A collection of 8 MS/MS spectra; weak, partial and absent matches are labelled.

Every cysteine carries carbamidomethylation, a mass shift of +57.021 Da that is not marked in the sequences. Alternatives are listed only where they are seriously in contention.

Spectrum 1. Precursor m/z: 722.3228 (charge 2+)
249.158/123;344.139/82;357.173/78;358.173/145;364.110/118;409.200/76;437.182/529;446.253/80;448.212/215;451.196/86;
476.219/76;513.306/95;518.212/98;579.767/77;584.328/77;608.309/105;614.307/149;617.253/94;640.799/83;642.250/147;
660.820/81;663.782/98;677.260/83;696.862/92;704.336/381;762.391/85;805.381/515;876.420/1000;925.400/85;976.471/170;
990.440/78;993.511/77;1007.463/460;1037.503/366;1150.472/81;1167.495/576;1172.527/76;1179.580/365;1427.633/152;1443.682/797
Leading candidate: YLCMATNAAGTDR (0.99)
Modifications: only the fixed ones
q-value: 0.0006
Fragment assignments:
m/z 448.212: y4
m/z 704.336: y7
m/z 805.381: y8
m/z 876.420: y9
m/z 1007.463: y10
m/z 1167.495: y11
m/z 640.799: y12++
m/z 437.182: b3
m/z 925.400: b8
m/z 990.440: y10-NH3
m/z 1150.472: y11-NH3
m/z 249.158: a2
m/z 409.200: a3
m/z 358.173: int. ATNA

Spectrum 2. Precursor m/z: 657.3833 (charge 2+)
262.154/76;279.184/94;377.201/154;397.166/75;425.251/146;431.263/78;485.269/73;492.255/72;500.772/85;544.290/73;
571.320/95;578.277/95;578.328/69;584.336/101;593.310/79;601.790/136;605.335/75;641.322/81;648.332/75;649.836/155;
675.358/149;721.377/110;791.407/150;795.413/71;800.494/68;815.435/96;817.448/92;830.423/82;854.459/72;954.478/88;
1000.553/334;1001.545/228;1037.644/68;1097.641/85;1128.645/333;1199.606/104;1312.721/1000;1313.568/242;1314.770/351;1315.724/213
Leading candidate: GKKPLNALDVMK (0.90)
Modifications: none
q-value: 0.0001
Fragment assignments:
m/z 492.255: y4
m/z 605.335: y5
m/z 1000.553: y9
m/z 500.772: y9++
m/z 1128.645: y10
m/z 584.336: b11++

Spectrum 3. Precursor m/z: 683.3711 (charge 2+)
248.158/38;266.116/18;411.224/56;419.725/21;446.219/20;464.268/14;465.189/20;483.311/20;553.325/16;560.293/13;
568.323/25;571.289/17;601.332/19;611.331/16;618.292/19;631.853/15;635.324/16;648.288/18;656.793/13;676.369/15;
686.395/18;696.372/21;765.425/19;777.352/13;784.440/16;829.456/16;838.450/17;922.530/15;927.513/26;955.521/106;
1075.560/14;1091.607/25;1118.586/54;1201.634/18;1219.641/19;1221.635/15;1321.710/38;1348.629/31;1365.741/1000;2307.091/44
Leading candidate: TETIRPASVYTK (0.90)
Modifications: none
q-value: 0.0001
Fragment assignments:
m/z 248.158: y2
m/z 411.224: y3
m/z 765.425: y7
m/z 568.323: y10++
m/z 601.332: b5
m/z 955.521: b9
m/z 1118.586: b10
m/z 1219.641: b11
m/z 838.450: b8-H2O
m/z 419.725: b8-H2O++
m/z 1201.634: b11-H2O
m/z 1365.741: prec

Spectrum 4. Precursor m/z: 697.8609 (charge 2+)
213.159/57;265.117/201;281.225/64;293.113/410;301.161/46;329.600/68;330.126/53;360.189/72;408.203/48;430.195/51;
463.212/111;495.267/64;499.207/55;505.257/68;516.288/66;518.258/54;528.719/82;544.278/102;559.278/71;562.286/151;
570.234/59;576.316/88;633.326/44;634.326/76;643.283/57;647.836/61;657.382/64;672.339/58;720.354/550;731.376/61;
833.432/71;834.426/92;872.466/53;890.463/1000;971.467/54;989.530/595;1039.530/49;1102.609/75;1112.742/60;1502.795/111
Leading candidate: EYIVGLSVETER (0.99)
Modifications: none
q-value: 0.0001
Fragment assignments:
m/z 633.326: y5
m/z 720.354: y6
m/z 833.432: y7
m/z 890.463: y8
m/z 989.530: y9
m/z 495.267: y9++
m/z 1102.609: y10
m/z 293.113: b2
m/z 505.257: b4
m/z 562.286: b5
m/z 544.278: b5-H2O
m/z 265.117: a2
m/z 213.159: int. IV

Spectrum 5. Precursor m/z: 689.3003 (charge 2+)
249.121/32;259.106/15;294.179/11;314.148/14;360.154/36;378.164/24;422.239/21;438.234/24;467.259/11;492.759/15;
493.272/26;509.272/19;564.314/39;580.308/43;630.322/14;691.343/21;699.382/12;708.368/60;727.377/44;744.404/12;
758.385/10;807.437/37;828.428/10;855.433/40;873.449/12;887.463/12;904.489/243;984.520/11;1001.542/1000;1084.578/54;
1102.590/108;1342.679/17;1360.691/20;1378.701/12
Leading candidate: DQLDEAWTDER (0.60)
Fragment assignments: no ion series assigned

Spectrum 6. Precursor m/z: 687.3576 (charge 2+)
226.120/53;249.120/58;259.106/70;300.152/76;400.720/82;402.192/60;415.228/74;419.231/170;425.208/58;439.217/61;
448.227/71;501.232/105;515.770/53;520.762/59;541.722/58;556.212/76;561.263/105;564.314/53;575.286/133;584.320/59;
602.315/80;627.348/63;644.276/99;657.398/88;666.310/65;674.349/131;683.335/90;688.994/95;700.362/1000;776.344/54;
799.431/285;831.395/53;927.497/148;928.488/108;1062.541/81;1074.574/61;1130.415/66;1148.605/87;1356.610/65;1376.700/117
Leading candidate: IDAFQVPQEAQK (0.90)
Modifications: none
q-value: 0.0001
Fragment assignments:
m/z 700.362: y6
m/z 799.431: y7
m/z 927.497: y8
m/z 1074.574: y9
m/z 300.152: b3
m/z 575.286: b5
m/z 674.349: b6
m/z 683.335: y6-NH3
m/z 226.120: int. PQ

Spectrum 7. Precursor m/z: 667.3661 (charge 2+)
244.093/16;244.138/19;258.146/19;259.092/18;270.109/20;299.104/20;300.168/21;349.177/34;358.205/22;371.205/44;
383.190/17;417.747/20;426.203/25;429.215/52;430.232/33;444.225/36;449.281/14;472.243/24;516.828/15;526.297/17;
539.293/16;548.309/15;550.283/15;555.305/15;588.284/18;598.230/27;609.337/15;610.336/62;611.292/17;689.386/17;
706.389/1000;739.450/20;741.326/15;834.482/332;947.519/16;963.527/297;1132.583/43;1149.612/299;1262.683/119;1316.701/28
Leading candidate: ALWEKPFISSR (0.99)
Modifications: none
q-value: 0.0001
Fragment assignments:
m/z 349.177: y3
m/z 609.337: y5
m/z 706.389: y6
m/z 834.482: y7
m/z 417.747: y7++
m/z 963.527: y8
m/z 1149.612: y9
m/z 1262.683: y10
m/z 371.205: b3
m/z 244.138: y2-H2O
m/z 1132.583: y9-NH3
m/z 610.336: b5-H2O
m/z 258.146: int. EK
m/z 300.168: int. LW
m/z 429.215: int. LWE
m/z 444.225: int. WEK

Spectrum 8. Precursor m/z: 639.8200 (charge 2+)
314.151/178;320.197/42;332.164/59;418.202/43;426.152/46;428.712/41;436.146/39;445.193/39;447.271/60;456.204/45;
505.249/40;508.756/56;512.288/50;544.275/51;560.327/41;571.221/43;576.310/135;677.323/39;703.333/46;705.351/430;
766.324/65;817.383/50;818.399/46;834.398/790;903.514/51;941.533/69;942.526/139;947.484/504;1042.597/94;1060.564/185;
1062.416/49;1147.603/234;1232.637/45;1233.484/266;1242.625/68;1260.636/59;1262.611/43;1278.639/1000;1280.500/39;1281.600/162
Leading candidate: MSLIEEEGSKR (0.99)
Modifications: none
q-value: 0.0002
Fragment assignments:
m/z 447.271: y4
m/z 576.310: y5
m/z 705.351: y6
m/z 834.398: y7
m/z 947.484: y8
m/z 1060.564: y9
m/z 1147.603: y10
m/z 332.164: b3
m/z 703.333: b6
m/z 314.151: b3-H2O
m/z 1278.639: prec

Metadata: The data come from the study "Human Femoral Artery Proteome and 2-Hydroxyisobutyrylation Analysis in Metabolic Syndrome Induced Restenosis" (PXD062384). Organism(s): Homo sapiens. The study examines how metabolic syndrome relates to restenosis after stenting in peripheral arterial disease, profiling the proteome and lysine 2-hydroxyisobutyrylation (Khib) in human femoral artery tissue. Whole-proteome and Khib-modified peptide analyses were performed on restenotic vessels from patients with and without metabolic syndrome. Cleaved with trypsin. The data come from timsTOF Pro. Peaks come from MaxQuant's processed lists, in which most multiply charged fragments are given as 1+.